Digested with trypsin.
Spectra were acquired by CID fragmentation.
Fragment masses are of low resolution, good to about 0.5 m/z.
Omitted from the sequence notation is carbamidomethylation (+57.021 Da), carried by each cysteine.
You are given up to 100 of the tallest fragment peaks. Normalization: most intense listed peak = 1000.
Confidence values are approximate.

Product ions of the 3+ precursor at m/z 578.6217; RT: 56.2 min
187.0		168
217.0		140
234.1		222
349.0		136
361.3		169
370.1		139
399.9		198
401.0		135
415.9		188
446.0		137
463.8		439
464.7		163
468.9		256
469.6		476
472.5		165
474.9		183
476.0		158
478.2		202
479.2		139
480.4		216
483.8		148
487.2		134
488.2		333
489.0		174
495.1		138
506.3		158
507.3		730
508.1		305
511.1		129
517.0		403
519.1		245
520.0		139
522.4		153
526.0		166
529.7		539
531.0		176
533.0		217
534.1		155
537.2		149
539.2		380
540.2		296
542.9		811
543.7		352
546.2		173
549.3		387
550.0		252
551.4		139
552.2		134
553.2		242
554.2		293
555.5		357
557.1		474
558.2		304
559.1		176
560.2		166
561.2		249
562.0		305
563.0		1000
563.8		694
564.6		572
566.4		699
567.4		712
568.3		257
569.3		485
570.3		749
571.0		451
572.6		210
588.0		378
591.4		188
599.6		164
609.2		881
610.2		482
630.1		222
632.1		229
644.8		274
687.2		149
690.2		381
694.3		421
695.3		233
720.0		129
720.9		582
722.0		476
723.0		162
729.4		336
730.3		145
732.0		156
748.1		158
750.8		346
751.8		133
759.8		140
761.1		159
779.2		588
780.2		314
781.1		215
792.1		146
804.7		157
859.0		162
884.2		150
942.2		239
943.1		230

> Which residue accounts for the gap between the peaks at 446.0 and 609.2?
gap=163.2; residue=tyrosine (Y); residue mass=163.1

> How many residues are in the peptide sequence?
15 residues.

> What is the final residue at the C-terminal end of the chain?
Lysine, written K.

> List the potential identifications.
1. EM[Oxidation]PYIASM[Oxidation]GIYVISK | 99%

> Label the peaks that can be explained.
y(2)+	234.1
y(4)+	446.0
y(8)++	463.8
b(8)++	478.2
y(9)++	507.3
y(10)++	542.9
b(10)++	563.0
precursor-H2O+++	572.6
y(5)+	609.2
b(11)++	644.8
b(12)++	694.3
y(13)++	729.4
b(13)++	750.8
y(7)+	779.2
y(7)+ 13C	780.2

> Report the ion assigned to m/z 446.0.
The m/z 446.0 peak is y(4)+, meaning the last 4 residues (VISK), charge 1+.

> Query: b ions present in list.
b8, b10, b11, b12 and b13.

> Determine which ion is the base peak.
mz=563.0; ion=b(10)++; description=the first 10 residues (EMPYIASMGI), charge 2+

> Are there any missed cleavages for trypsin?
None.